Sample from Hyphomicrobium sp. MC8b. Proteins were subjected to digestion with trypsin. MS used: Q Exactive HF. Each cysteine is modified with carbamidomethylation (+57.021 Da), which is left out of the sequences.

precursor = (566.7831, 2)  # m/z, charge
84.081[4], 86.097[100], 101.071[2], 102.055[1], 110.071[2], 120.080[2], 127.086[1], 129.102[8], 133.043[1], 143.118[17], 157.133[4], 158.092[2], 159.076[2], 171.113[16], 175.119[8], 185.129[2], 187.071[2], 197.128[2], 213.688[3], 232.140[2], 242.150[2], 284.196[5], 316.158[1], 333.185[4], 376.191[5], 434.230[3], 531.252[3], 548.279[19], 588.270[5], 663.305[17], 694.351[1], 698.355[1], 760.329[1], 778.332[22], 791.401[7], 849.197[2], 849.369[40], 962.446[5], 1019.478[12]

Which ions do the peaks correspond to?
mz,ion
86.097,imm. L/I
849.369,y8
778.332,y7
548.279,y5
143.118,a2
663.305,y6
171.113,b2
1019.478,y10
175.119,y1
284.196,b3
962.446,y9
157.133,IA-CO internal
333.185,y3
531.252,y5-NH3
232.140,y2
159.076,TG internal
158.092,y1-NH3
242.150,GIA internal
185.129,IA internal
187.071,AD internal
760.329,y7-H2O
316.158,y3-NH3

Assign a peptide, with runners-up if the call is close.
LGIADDNTTGR
Match confidence: 0.99

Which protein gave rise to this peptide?
Leucine-binding protein domain-containing protein (HYPDE_31338, N0B6V0, Hyphomicrobium denitrificans), residues 100 to 110.

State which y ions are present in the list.
y1, y2, y3, y5, y6, y7, y8, y9 and y10.